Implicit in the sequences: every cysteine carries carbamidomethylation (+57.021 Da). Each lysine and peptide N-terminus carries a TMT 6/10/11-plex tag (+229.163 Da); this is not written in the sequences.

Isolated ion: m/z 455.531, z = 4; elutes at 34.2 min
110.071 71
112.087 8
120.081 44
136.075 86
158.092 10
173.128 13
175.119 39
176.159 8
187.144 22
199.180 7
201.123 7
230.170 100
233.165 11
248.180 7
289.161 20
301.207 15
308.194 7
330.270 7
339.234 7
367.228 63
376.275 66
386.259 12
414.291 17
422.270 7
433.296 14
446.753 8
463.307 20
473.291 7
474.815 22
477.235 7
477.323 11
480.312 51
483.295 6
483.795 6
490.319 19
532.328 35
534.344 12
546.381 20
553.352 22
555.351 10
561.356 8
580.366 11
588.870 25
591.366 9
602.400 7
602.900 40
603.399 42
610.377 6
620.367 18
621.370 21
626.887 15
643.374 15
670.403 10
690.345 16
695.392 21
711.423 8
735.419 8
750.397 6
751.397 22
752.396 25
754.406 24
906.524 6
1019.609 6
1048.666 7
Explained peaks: [(376.275, "y1"), (477.323, "y2"), (591.366, "y3"), (474.815, "y4 2+"), (532.328, "y5 2+"), (588.870, "y6 2+"), (670.403, "y7 2+"), (367.228, "b1"), (480.312, "b2"), (643.374, "b3"), (339.234, "a1"), (110.071, "H immonium"), (136.075, "Y immonium"), (230.170, "tag ion")]
Candidate: HIYIDKNTK
Chance of being right: 99%
Lower-ranked matches: none in contention
PTMs: only the fixed ones
Formula: C75[13C]12H142N17[15N]3O21
Calculated monoisotopic mass: 1818.0972 Da
Backbone bonds with an ion: 8 of 8
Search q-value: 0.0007
Precursor neutral mass: 1818.095 Da
Residues whose order the peaks leave open: none

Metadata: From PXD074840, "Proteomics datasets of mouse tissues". The biological material was derived from Mus musculus. Recorded for this sample: strain: C57BL/6N; sex: male and female mixed in TMT set. Digestion of the proteins employed trypsin. Acquired on Orbitrap Exploris 240 with HCD.